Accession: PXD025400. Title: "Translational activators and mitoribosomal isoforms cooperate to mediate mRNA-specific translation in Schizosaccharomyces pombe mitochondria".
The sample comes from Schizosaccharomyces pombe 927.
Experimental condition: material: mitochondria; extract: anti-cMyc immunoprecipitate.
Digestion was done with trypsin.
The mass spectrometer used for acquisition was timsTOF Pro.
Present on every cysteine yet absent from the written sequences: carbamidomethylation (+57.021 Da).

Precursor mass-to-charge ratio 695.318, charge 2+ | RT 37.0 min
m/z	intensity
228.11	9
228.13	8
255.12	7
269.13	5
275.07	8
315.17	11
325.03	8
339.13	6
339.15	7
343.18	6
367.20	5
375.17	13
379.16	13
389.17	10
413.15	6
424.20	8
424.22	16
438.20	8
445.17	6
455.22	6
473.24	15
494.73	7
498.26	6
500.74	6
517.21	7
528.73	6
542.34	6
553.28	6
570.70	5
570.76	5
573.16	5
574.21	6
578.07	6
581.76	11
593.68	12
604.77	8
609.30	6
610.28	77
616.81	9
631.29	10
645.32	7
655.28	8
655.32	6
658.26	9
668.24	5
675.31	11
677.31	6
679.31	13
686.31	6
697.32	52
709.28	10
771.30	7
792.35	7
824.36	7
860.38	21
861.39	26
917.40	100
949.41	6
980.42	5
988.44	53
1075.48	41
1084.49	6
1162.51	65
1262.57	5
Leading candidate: GAVSSAGYSGEGYGK
Assignment confidence: 99%
Mods: none | Molecular formula: C59H88N16O23 | Calculated monoisotopic mass: 1388.6208 Da | Backbone bonds with an ion: 10 of 14 | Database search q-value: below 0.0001 | From protein: Uncharacterized protein C23H3.15c (SPAC23H3.15c, P78890) | Position in protein: 234-248 | Protein's organism: Schizosaccharomyces pombe
Fragment matches:
* 228.13 = b3
* 315.17 = b4
* 367.20 = y3
* 379.16 = SAGY internal
* 424.22 = y4
* 455.22 = b6-H2O
* 473.24 = b6
* 494.73 = y10++
* 581.76 = y12++
* 610.28 = y6
* 631.29 = y13++
* 675.31 = b8-H2O
* 679.31 = y7-H2O
* 686.31 = precursor-H2O++
* 697.32 = y7
* 860.38 = y8
* 917.40 = y9
* 988.44 = y10
* 1075.48 = y11
* 1162.51 = y12